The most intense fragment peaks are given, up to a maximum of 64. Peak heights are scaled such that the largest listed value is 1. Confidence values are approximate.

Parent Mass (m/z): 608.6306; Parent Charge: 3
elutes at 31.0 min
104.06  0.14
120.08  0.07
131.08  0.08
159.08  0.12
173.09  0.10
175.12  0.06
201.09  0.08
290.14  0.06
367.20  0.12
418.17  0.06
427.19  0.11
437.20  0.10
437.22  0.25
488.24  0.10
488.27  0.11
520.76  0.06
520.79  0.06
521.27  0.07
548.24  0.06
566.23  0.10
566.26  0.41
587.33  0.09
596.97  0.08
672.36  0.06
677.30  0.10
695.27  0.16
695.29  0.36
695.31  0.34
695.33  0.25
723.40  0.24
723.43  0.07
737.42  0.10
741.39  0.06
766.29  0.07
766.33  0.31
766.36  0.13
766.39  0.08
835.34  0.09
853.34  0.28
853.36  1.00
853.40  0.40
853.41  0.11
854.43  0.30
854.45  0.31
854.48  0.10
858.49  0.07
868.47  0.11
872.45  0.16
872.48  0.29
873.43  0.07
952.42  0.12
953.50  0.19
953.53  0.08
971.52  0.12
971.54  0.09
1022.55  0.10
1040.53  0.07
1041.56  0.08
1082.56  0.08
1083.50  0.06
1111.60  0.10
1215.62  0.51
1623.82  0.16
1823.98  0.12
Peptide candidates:
  EAALKLDMVSAEEFDR, 99%
Elemental formula: C78H126N20O28S; Calculated monoisotopic mass: 1822.8771 Da; Bond coverage: 9 of 15; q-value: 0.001; Species: Opisthorchis viverrini; Order taken from the database: E1-A2, A3-D7, E13-F14
Peak identities: 120.08 -> immonium F, 173.09 -> a2, 175.12 -> y1, 201.09 -> b2, 290.14 -> y2, 367.20 -> b4-H2O, 427.19 -> y7²⁺, 521.27 -> b10-NH3²⁺, 548.24 -> y4-H2O, 566.26 -> y4, 677.30 -> y5-H2O, 695.31 -> y5, 723.40 -> b7-H2O, 766.33 -> y6, 853.36 -> y7, 854.45 -> b8-H2O, 872.45 -> b8, 952.42 -> y8, 953.50 -> b9-H2O, 971.52 -> b9, 1040.53 -> b10-H2O, 1083.50 -> y9, 1623.82 -> y14

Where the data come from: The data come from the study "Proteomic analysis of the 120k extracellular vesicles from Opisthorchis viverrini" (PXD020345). The analysed material came from Opisthorchis viverrini. The study characterises the proteome of purified 120k extracellular vesicles secreted by adult Opisthorchis viverrini liver flukes. The vesicles were split by sequential extraction into surface peptides released by trypsin shaving, intravesicular cargo proteins and membrane proteins. Cargo and membrane proteins were each run on a gel and cut into five slices. Experimental condition: material: 120k extracellular vesicles from adult worm excretory/secretory products; medium: RPMI 1640 with 1% glucose; extract: surface peptides (trypsin shaving). The protein sample was treated with trypsin for digestion. The experiment used TripleTOF 6600 as its mass spectrometer.